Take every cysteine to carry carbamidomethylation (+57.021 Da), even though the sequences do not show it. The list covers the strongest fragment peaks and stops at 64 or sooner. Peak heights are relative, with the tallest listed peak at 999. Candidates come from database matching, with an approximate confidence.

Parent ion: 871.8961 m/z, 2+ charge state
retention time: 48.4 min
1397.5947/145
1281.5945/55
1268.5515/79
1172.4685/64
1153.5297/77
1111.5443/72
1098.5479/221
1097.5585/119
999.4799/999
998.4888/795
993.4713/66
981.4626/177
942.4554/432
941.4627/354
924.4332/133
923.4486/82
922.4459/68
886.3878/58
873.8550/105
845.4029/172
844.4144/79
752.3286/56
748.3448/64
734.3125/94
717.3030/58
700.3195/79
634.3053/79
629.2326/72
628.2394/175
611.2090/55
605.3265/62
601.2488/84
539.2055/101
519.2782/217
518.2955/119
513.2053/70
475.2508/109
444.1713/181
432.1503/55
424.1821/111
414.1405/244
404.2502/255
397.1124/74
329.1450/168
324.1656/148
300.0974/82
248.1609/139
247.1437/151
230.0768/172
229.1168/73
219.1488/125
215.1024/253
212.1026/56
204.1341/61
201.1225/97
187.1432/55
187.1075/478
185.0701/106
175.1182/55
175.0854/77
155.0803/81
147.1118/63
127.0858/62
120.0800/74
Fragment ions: 120.0800 (immonium F) | 175.1182 (y1) | 219.1488 (a2) | 247.1437 (b2) | 475.2508 (b4) | 605.3265 (y5) | 922.4459 (y8) | 993.4713 (y9) | 1153.5297 (y10) | 1268.5515 (y11) | 1397.5947 (y12)
ID: VFVEDCATTDLESTR [90%]
Mods: only the fixed ones; Chemical formula: C72H115N19O29S; Monoisotopic mass: 1741.7829 Da; Mass error: -3.0 ppm; Matched intensity: 11%; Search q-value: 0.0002; Protein match: Neutrophil cytosol factor 2 (NCF2, P19878); Residues: 509-523; Precursor neutral mass: 1741.778 Da; Order not fixed by the main ion series: V1-F2, T8-D10, L11-T14

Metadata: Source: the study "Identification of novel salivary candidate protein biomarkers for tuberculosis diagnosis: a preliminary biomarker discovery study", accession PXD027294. Organism: Homo sapiens. Experimental condition: material: saliva. The protease used was trypsin. The fragmentation method was HCD, and the measurements were made on Q Exactive.